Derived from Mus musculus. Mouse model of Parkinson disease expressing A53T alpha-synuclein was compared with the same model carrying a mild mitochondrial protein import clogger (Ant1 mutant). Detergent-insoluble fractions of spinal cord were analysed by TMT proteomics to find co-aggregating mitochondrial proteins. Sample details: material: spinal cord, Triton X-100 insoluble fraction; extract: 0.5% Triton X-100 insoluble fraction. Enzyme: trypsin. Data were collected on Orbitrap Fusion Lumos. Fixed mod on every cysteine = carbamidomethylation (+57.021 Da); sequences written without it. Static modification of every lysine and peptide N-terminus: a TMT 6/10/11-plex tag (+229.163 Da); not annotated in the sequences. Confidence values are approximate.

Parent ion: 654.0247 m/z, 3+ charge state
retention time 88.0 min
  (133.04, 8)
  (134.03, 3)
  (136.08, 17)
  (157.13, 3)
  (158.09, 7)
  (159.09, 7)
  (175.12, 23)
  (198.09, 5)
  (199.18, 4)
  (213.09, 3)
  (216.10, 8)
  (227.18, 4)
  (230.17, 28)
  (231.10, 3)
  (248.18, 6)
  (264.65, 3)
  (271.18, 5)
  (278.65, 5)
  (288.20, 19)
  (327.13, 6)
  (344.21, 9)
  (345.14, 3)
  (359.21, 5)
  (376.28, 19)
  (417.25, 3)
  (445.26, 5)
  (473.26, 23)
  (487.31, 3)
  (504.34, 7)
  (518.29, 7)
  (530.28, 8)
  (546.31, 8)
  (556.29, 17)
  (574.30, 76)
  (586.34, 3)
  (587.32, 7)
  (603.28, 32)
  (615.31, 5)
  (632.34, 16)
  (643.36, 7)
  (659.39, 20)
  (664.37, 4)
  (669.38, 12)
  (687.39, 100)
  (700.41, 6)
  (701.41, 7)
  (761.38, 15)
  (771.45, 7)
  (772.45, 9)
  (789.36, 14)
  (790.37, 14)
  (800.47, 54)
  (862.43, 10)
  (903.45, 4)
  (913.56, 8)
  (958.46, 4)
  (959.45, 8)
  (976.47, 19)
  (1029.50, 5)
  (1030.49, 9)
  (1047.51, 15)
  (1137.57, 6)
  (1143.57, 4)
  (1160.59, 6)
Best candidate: NETIILANTENTELR (firm, 99%)
Formula: C80[13C]4H143N22[15N]O30 | Monoisotopic mass: 1959.0476 Da | Precursor mass error: +2.4 ppm | Share of listed intensity explained: 73% | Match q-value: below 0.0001 | Protein match: Twinfilin-1 (Twf1, Q91YR1) | Residues: 209-223 | Observed mass: 1959.052 Da | Residues the ladder does not order: none
Fragment matches:
mz,ion
175.12,y1
288.20,y2
417.25,y3
518.29,y4
632.34,y5
761.38,y6
862.43,y7
976.47,y8
1047.51,y9
1160.59,y10
344.21,b1
473.26,b2
574.30,b3
687.39,b4
800.47,b5
913.56,b6
158.09,y1-NH3
271.18,y2-NH3
615.31,y5-NH3
958.46,y8-H2O
959.45,y8-NH3
1029.50,y9-H2O
1030.49,y9-NH3
1143.57,y10-NH3
556.29,b3-H2O
669.38,b4-H2O
445.26,a2
546.31,a3
659.39,a4
198.09,int(NT-H2O)
199.18,int(II-CO)
213.09,int(ET-H2O)
216.10,int(NT)
227.18,int(II)
231.10,int(ET)
327.13,int(NTE-H2O)
345.14,int(NTE)
230.17,tag ion